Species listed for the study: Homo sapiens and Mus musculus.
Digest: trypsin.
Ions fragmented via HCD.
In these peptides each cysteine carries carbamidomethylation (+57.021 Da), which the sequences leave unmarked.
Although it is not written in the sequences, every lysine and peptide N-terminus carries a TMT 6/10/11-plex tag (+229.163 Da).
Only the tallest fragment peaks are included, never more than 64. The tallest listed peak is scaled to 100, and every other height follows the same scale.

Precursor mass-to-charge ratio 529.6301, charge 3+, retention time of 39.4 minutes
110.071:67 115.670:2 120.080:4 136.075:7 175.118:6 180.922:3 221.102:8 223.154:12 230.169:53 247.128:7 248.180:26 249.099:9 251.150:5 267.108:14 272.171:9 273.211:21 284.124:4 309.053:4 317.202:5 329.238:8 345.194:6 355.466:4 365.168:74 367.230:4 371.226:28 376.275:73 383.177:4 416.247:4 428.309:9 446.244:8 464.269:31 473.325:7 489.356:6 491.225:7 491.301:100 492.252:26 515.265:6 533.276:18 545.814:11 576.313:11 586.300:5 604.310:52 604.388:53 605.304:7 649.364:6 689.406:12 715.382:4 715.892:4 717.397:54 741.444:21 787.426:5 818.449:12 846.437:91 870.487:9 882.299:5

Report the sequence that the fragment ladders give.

For the precursor at m/z 529.6301 in charge state 3+, the neutral mass is 1585.868 Da.

Take water plus a proton (19.018) as the start and read the y series from the C-terminus:
y1 376.275: +357.257 = K(+229.16)
y2 491.301: +115.026 = D
y3 604.388: +113.087 = L/I
y4 741.444: +137.056 = H
y5 870.487: +129.043 = E
Whole peptide (MH+) minus the last y ion: 716.39 = residues not identified by this step

Take a proton (1.007) as the start and read the b series from the N-terminus:
b1 317.202: +316.195 = S with the terminal +229.16
b2 446.244: +129.042 = E
b3 533.276: +87.032 = S
b4 604.310: +71.034 = A
b5 717.397: +113.087 = L/I
b6 846.437: +129.040 = E

The matching sequence is SESAIEHIDK, which has a calculated mass of 1585.872 Da. The steps do not tell L from I, so the letters chosen there are not shown by the ladders.

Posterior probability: 99%
Explained peaks: 110.071 -> imm H | 223.154 -> int. HI-28 | 230.169 -> tag ion | 249.099 -> int. EH-18 | 251.150 -> int. HI | 267.108 -> int. EH | 317.202 -> b1 | 371.226 -> y4^2 | 376.275 -> y1 | 446.244 -> b2 | 491.301 -> y2 | 492.252 -> b7^2 | 515.265 -> b3-18 | 533.276 -> b3 | 586.300 -> b4-18 | 604.310 -> b4 | 604.388 -> y3 | 689.406 -> a5 | 717.397 -> b5 | 741.444 -> y4 | 818.449 -> a6 | 846.437 -> b6 | 870.487 -> y5